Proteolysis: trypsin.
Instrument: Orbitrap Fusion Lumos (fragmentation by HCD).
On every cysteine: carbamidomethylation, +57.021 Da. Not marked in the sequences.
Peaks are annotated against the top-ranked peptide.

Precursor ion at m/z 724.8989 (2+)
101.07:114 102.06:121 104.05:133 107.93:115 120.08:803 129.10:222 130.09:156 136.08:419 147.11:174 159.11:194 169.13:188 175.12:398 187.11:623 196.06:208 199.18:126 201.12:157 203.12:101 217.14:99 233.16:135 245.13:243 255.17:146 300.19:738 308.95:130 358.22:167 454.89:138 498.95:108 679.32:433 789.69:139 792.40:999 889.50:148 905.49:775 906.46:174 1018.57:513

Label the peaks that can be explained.
immonium M 104.05
a2 159.11
y1 175.12
b2 187.11
internal-LM-CO 217.14
internal-LM 245.13
b3 300.19
internal-LML 358.22
y6 679.32
y7 792.40
y8 905.49
y9 1018.57

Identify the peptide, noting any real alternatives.
SVLMLILCSSAVR
Conf.: very high, 99%

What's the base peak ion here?
m/z 792.40: y7, the last 7 residues (LCSSAVR), charge 1+.